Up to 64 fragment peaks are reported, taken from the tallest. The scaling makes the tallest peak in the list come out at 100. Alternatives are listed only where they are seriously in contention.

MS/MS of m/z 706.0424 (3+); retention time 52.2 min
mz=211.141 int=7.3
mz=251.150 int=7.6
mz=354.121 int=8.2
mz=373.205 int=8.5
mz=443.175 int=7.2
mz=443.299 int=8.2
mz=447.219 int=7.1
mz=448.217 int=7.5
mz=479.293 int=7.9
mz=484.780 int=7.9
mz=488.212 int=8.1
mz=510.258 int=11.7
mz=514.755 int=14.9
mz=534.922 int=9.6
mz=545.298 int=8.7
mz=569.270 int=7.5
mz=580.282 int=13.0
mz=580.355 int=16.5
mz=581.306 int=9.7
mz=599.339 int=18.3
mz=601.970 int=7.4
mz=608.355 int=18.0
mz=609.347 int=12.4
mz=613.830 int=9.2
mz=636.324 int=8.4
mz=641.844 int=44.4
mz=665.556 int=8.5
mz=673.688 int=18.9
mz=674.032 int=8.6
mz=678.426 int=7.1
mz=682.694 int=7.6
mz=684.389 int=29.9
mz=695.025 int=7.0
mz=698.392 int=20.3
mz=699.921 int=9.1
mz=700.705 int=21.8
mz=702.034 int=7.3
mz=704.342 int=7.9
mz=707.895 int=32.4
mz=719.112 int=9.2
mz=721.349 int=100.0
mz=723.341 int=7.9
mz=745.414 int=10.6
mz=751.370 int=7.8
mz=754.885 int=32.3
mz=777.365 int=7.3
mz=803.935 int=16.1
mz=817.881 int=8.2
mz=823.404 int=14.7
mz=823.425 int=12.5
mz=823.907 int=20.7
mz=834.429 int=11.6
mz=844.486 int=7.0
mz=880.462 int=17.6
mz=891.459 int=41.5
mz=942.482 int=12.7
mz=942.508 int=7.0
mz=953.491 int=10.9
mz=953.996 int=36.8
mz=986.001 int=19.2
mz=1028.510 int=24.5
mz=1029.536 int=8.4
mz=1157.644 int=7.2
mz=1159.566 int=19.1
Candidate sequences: {"PLFLHHVIMHGIPNFESK": "secure"}
Modified residues: none
Elemental formula: C100H150N26O23S
Monoisotopic mass: 2115.1088 Da
Error: -1.6 ppm
Intensity explained: 49%
Protein's organism: Homo sapiens
Residues the ladder does not order: F3-L4, P13-N14, F15-K18
Fragment assignments: 510.258 [y_4], 721.349 [y_6], 834.429 [y_7], 891.459 [y_8], 1028.510 [y_9], 514.755 [y_9²⁺], 1159.566 [y_10], 580.282 [y_10²⁺], 754.885 [y_13²⁺], 823.425 [y_14²⁺], 953.491 [y_16²⁺], 673.688 [y_17³⁺], 211.141 [b_2], 608.355 [b_5], 745.414 [b_6], 373.205 [b_6²⁺], 844.486 [b_7], 479.293 [b_8²⁺], 641.844 [b_11²⁺], 698.392 [b_12²⁺], 803.935 [b_14²⁺], 251.150 [internal LH], 488.212 [internal PNFE]

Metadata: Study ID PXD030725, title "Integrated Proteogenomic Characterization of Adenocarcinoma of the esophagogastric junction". Material from Homo sapiens was analysed. The sample: material: esophagogastric junction tissue. Protease for the digest: trypsin. These spectra were measured on autoflex.